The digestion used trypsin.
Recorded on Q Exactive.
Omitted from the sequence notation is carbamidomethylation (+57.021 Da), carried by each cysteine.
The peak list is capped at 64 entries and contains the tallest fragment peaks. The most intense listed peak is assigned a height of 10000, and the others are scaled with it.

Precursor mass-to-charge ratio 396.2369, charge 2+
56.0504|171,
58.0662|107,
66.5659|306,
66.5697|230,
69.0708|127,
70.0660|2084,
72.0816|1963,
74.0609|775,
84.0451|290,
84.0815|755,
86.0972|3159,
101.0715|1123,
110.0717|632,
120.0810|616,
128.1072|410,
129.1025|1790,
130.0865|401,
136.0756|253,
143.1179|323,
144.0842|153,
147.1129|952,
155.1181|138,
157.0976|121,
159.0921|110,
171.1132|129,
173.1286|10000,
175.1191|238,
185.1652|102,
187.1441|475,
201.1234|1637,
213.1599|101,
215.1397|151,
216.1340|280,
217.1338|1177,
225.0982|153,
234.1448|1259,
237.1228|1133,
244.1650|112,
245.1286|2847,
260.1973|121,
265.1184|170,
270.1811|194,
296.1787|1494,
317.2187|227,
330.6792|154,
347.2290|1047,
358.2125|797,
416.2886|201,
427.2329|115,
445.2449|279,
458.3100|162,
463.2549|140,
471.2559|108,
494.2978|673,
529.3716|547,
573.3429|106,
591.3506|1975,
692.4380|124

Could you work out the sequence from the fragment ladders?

Precursor m/z 396.2369, charge 2+, neutral mass 790.459 Da.

y ions, from the C-terminus, starting at water plus a proton (19.018):
y1 147.1129: +128.0951 = K
y2 234.1448: +87.0319 = S
y3 347.2290: +113.0842 = L/I
y4 494.2978: +147.0688 = F
y5 591.3506: +97.0528 = P
Delta (MH+ - last y): 200.12 = possibly L/I + S, or T + V (order not shown)

b series (read from the N-terminus; start 1.007, a proton):
b2 201.1234: +200.1161 = possibly L/I + S, or T + V (order not shown)
b4 445.2449: +244.1215 = possibly F + P, or L/I + M (order not shown)
MH+ less water exceeds the last b ion by 328.21, corresponding to a gap, not read here

So far the sequence reads [200.1161 Da]PFLSK, with masses in place of the unread parts. Each L may be isoleucine.

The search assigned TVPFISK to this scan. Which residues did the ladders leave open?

The gap of 200.1161 is TV, calculated 200.116.
Calculated mass 790.459 Da; observed 790.459 Da.

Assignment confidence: 98%
Labelled peaks: Imm-P = 70.0660, Imm-V = 72.0816, a1 = 74.0609, Imm-K-NH3 = 84.0815, Imm-L/I = 86.0972, Imm-F = 120.0810, y1-H2O = 129.1025, y1-NH3 = 130.0865, y1 = 147.1129, a2 = 173.1286, b2 = 201.1234, y2-H2O = 216.1340, internal PF-CO = 217.1338, y2 = 234.1448, internal PF = 245.1286, a3 = 270.1811, y5++ = 296.1787, y3 = 347.2290, internal PFI = 358.2125, b4-H2O = 427.2329, b4 = 445.2449, y4 = 494.2978, y5-H2O = 573.3429, y5 = 591.3506